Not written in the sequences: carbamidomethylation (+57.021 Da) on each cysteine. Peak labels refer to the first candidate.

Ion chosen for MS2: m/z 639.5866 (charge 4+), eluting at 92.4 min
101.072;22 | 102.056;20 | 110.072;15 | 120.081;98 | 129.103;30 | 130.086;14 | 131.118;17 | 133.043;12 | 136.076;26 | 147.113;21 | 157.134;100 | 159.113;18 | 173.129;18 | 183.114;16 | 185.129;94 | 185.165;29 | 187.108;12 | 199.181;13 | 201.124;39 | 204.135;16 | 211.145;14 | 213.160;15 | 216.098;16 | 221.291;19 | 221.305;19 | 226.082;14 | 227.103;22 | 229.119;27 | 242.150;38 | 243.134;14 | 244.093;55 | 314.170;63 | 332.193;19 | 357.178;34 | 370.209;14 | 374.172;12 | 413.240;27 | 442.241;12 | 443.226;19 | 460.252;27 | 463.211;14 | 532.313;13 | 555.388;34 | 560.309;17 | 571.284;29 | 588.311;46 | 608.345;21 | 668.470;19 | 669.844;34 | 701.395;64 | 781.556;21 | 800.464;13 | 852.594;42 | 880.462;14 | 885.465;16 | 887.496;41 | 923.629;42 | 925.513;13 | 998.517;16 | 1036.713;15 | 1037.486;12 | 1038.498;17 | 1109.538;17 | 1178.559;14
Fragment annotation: 101.072 imm(Q) | 102.056 imm(E) | 110.072 imm(H) | 120.081 imm(F) | 129.103 y1-H2O | 130.086 y1-NH3 | 147.113 y1 | 157.134 a2 | 185.129 b2 | 185.165 int VL-CO | 187.108 y2-NH3 | 201.124 int EV-CO | 204.135 y2 | 213.160 int VL | 227.103 int PE | 229.119 int EV | 242.150 int LQ | 243.134 int LE | 314.170 b3 | 332.193 y3 | 370.209 int LQQ | 374.172 int FPE | 413.240 b4 | 442.241 y4-H2O | 443.226 y4-NH3 | 460.252 y4 | 532.313 a5 | 560.309 b5 | 571.284 y5-NH3 | 588.311 y5 | 701.395 y6 | 800.464 y7 | 885.465 y17++ | 887.496 y8 | 998.517 y19++
Leading candidate: ALEVFPEFAAAHSNLASVLQQQGK (99%)
Mods: none
Share of listed intensity explained: 63%
Bond coverage: 13 of 23
Measured neutral mass: 2554.317 Da
Order not fixed by the main ion series: A1-L2, P6-E7, F8-A16

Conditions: Sample from Homo sapiens. Experimental condition: material: kidney tissue; method: LC-MS/MS, Q Exactive HF. Digest: trypsin. MS2 fragmentation method: HCD.